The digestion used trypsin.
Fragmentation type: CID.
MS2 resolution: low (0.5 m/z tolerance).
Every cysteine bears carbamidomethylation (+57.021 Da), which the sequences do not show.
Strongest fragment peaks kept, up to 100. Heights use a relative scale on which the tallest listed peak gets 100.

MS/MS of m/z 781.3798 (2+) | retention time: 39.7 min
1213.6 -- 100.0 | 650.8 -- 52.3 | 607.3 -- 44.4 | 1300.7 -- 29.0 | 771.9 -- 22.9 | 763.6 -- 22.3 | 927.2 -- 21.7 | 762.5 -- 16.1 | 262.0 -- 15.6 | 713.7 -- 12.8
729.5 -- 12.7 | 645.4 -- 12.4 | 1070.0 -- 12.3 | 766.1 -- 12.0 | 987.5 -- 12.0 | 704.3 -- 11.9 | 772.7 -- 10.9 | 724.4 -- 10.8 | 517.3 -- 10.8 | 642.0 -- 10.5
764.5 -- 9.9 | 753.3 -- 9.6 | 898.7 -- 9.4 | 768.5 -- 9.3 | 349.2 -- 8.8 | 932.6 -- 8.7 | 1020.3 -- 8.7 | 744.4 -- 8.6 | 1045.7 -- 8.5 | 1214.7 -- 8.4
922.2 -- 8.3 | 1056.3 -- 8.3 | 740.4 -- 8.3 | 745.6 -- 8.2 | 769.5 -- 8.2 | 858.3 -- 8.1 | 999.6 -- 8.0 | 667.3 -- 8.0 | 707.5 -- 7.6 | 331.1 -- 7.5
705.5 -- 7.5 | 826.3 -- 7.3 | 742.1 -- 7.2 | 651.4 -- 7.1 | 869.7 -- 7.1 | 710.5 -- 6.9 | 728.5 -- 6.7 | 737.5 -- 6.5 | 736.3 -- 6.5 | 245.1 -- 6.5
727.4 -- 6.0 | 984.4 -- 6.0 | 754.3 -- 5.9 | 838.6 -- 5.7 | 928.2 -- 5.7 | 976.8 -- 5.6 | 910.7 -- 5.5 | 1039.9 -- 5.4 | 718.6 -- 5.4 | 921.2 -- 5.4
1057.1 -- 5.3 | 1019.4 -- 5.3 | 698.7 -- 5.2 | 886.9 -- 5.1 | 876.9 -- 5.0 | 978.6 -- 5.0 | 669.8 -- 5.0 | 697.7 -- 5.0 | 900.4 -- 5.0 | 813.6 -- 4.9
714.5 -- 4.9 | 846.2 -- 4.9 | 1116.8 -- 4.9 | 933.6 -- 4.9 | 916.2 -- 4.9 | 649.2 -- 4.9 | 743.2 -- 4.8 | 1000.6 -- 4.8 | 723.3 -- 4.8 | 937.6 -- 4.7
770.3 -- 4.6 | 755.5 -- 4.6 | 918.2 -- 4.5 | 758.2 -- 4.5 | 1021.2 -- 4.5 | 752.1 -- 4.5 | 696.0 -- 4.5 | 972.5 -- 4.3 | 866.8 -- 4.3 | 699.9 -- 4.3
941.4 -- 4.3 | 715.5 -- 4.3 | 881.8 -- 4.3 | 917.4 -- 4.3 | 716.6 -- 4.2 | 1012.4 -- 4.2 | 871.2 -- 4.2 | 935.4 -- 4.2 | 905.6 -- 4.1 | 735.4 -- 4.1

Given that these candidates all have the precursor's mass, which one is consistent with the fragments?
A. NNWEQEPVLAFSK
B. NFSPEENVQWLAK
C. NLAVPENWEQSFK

Answer: B

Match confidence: 99%
Labelled peaks: b2-NH3 = 245.1, b2 = 262.0, b3 = 349.2, y4 = 517.3, y10^2 = 607.3, y11-H2O^2 = 642.0, y5 = 645.4, y11^2 = 650.8, b6 = 704.3, y12^2 = 724.4, y6-NH3 = 727.4, y6 = 744.4, b8-NH3 = 900.4, b8 = 917.4, y8 = 987.5, y10 = 1213.6, y10 iso1 = 1214.7, y11 = 1300.7